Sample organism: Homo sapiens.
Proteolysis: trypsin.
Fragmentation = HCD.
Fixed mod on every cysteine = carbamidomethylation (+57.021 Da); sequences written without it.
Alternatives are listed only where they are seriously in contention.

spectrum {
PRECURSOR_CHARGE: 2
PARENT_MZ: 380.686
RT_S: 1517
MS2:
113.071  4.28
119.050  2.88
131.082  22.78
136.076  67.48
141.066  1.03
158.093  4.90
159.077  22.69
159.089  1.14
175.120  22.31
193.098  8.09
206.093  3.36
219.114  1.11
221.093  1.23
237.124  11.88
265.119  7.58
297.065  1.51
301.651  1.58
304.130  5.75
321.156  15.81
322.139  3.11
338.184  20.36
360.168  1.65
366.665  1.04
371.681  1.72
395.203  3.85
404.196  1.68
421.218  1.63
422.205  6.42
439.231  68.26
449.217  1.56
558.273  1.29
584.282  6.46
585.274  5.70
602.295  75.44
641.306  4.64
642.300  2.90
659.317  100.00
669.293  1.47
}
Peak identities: 175.120 (y1 +R); 338.184 (y2 +Y); 439.231 (y3 +T); 602.295 (y4 +Y); 301.651 (y4++); 659.317 (y5 +G); 159.077 (b2 +TG); 322.139 (b3 +Y); 158.093 (y1-NH3); 321.156 (y2-NH3); 421.218 (y3-H2O); 422.205 (y3-NH3); 584.282 (y4-H2O); 585.274 (y4-NH3); 641.306 (y5-H2O); 141.066 (b2-H2O); 304.130 (b3-H2O); 131.082 (a2); 371.681 (prec-H2O++); 193.098 (internal GY-CO); 221.093 (internal GY); 237.124 (internal YT-CO); 265.119 (internal YT); 136.076 (Imm-Y)
Suggested sequence: TGYTYR (99%)
Mods: none
Formula: C34H49N9O11
Explained intensity: 94%
Bonds covered: 5 of 5
Protein: Beta-adducin (ADD2, P35612)
Protein positions: 379-384
Organism: Homo sapiens
Neutral mass: 759.357 Da